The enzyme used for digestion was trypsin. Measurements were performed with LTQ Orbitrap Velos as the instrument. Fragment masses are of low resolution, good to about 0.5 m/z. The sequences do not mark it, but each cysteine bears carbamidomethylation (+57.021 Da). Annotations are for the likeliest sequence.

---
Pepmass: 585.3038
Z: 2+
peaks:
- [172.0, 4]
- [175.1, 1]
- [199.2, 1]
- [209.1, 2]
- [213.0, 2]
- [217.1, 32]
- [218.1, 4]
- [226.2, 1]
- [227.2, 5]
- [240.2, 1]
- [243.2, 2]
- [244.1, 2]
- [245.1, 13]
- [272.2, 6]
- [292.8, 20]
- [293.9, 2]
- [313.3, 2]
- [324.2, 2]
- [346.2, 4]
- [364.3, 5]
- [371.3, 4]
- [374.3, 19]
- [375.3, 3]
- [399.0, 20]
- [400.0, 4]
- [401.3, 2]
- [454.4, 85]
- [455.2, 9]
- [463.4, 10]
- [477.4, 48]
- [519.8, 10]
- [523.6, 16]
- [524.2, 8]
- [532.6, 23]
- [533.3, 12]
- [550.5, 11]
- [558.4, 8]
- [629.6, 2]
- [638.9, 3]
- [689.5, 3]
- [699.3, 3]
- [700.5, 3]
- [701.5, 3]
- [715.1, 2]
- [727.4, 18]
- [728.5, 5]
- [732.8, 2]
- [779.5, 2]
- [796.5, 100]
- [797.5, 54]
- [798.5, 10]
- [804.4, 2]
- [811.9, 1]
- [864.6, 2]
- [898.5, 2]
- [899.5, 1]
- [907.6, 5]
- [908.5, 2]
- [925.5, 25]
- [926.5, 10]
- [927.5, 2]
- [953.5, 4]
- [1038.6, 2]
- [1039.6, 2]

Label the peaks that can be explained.
* 175.1 = y1
* 217.1 = a2
* 227.2 = b2-H2O
* 245.1 = b2
* 272.2 = y2
* 292.8 = y5 2+
* 346.2 = a3
* 374.3 = b3
* 375.3 = b3 isotope
* 399.0 = y7 2+
* 454.4 = y8-H2O 2+
* 463.4 = y8 2+
* 519.8 = y9 2+
* 558.4 = a5
* 699.3 = y6
* 796.5 = y7
* 797.5 = y7 isotope
* 898.5 = b8
* 907.6 = y8-H2O
* 925.5 = y8
* 926.5 = y8 isotope

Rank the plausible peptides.
MIEPDPSKPR
Confidence: confident, 99%
Alternative assignments: n/a